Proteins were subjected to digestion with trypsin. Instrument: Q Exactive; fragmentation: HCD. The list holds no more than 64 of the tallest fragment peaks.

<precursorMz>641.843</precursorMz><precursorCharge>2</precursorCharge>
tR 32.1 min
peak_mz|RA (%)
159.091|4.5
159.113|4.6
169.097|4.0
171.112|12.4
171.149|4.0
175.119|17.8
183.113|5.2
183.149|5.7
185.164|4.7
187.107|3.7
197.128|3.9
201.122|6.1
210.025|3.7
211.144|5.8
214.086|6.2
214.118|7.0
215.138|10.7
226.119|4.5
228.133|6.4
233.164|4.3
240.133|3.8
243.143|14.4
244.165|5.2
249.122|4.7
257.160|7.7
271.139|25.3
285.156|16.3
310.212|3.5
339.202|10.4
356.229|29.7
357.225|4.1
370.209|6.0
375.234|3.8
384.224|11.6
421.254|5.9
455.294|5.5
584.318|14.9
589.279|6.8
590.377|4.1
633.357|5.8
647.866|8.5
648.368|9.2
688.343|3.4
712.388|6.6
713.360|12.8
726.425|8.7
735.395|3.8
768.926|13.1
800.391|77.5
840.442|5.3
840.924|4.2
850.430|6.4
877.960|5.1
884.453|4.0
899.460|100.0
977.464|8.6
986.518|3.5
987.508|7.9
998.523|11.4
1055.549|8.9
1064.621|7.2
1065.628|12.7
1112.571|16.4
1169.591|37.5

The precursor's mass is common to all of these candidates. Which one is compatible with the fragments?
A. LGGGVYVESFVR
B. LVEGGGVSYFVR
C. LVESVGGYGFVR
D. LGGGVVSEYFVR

Selected: D, LGGGVVSEYFVR. The counts of b and y ions that match are 11 for A, 5 for B, 3 for C and 14 for D.

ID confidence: very strong
Marked peaks:
  159.11 int(VS-CO)
  169.10 int(VS-H2O)
  171.11 b2
  175.12 y1
  187.11 int(VS)
  214.12 int(GGV)
  228.13 b3
  257.16 y2-NH3
  271.14 int(GGGV)
  285.16 b4
  356.23 a5
  384.22 b5
  421.25 y3
  584.32 y4
  713.36 y5
  800.39 y6
  899.46 y7
  998.52 y8
  1055.55 y9
  1112.57 y10
  1169.59 y11